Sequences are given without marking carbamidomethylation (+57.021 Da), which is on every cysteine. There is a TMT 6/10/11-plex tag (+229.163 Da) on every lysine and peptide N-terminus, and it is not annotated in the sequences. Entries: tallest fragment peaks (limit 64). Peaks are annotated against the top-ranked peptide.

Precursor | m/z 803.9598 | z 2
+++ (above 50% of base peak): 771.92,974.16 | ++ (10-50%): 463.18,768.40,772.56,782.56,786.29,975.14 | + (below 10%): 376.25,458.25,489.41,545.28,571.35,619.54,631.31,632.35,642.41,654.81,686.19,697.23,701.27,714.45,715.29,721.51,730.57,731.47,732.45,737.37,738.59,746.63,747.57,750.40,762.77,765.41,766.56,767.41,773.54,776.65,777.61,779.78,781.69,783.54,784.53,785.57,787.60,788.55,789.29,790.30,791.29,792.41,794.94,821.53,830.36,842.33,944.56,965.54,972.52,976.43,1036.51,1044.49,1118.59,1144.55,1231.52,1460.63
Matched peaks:
376.25,y1
489.41,y2
765.41,y4
965.54,y6
1036.51,y7
458.25,b2
571.35,b3
642.41,b4
842.33,b6
1118.59,b8
1231.52,b9
794.94,precursor-H2O^2+
Candidates:
1. DLIAEAM(+15.99)EIK - 0.99
Modifications: oxidation on M7
Calculated monoisotopic mass: 1605.9053 Da
Species: Mus musculus
Measured neutral mass: 1605.905 Da
Order taken from the database: D1-L2, E5-A6, M7-E8

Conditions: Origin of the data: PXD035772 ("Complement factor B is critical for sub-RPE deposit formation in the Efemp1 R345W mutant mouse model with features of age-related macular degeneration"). This one is from Mus musculus. Digestion of the proteins employed trypsin. The spectra come from Orbitrap Fusion Lumos, and fragmentation was by CID. Expect fragment mass errors of up to 0.5 m/z.